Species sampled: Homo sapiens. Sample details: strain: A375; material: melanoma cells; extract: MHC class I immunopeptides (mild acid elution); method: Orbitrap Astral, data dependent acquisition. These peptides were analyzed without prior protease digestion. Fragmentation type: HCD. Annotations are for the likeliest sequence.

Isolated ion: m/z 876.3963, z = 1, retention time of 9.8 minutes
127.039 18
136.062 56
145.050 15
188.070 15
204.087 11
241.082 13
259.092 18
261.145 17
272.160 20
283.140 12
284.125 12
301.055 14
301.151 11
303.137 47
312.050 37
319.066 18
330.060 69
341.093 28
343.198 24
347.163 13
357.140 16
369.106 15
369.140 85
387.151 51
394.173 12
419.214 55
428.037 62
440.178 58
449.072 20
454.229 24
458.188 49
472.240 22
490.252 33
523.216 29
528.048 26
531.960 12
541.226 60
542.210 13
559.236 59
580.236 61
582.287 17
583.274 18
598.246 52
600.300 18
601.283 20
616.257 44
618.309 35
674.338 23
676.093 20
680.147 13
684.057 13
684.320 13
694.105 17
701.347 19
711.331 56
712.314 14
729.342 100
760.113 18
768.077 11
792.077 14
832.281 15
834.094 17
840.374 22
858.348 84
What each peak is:
y2	261.145
y4	419.214
y5	490.252
y6	618.309
b2	259.092
b3	387.151
b4	458.188
b5	559.236
b6	616.257
b7	729.342
y5-H2O	472.240
y6-H2O	600.300
y6-NH3	601.283
b4-H2O	440.178
b5-H2O	541.226
b5-NH3	542.210
b6-H2O	598.246
b7-H2O	711.331
b7-NH3	712.314
a7	701.347
TGL internal	272.160
QAT-H2O internal	283.140
QAT internal	301.151
ATGL internal	343.198
Potential peptides:
1. EEQATGLE - very strong
Calculated monoisotopic mass: 875.3872 Da
Mass error: +2.0 ppm
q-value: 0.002
From protein: Cytochrome c oxidase subunit 5B, mitochondrial (COX5B, P10606)
Location: 41-48
Order taken from the database: none